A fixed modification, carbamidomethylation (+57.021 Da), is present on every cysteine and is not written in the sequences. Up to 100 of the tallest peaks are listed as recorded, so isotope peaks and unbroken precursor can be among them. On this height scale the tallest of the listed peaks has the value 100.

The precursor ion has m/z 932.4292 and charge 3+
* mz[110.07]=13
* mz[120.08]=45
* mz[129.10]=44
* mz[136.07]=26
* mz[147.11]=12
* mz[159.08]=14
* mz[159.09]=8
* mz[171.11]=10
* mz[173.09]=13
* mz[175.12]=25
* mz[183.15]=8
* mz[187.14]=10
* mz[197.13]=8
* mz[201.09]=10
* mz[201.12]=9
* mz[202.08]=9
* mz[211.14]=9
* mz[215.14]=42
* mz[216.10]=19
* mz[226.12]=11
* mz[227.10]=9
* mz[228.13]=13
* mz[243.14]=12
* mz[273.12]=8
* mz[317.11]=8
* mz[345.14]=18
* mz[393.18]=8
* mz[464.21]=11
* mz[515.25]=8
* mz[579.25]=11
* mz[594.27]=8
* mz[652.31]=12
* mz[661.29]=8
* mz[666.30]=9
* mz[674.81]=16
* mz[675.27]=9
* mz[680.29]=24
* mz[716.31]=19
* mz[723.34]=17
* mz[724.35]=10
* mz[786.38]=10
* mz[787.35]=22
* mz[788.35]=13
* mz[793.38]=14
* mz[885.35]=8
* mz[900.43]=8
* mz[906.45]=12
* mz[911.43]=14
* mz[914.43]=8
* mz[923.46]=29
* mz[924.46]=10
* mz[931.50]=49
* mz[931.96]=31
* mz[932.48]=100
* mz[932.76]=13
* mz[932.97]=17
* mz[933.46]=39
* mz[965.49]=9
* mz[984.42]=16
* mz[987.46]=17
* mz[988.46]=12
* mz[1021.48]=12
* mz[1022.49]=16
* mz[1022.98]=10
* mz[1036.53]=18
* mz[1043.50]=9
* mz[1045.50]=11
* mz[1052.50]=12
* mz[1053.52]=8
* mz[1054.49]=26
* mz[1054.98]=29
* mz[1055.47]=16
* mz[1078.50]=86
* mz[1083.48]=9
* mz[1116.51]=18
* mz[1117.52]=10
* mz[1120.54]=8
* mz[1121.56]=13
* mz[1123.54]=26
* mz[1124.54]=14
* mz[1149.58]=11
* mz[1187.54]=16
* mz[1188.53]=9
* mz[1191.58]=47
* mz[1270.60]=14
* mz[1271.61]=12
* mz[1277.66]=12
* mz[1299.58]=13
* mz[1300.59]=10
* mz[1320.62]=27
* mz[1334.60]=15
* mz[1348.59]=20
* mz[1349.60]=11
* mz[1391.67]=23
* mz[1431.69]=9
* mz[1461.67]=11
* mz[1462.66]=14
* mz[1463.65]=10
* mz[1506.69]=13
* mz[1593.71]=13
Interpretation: TNETNKPESFAELFAESLAHQEM(+15.99)R
Estimated probability: 90%
Molecular formula: C119H183N33O43S | Theoretical neutral mass: 2794.2868 Da | Matched intensity: 31% | Bond coverage: 14 of 23 | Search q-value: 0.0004 | Precursor neutral mass: 2794.266 Da | Order not fixed by the main ion series: T1-N2, T4-K6, P7-E8, S9-E12, Q21-M23
Peak identities:
y1 175.12
y4 579.25
y5 716.31
y6 787.35
y7 900.43
y8 987.46
y9 1116.51
y10 1187.54
y10(2+) 594.27
y11 1334.60
y18(2+) 1054.49
b2 216.10
b3 345.14
b8 914.43
b12 1348.59
b12(2+) 674.81
b13 1461.67
y4-64 515.25
y5-64 652.31
y8-64 923.46
y9-64 1052.50
y10-64 1123.54
y18-18(2+) 1045.50
b9-17 984.42
b12-17(2+) 666.30
imm. H 110.07
imm. F 120.08
y6 iso1 788.35
y8 iso1 988.46
y9 iso1 1117.52
y10-64 iso1 1124.54
y10 iso1 1188.53
b12 iso1 1349.60

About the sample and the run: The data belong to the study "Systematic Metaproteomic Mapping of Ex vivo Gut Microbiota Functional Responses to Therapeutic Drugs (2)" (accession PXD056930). The digestion used trypsin. Tandem mass spectra were obtained on Orbitrap Exploris 480 by means of HCD fragmentation.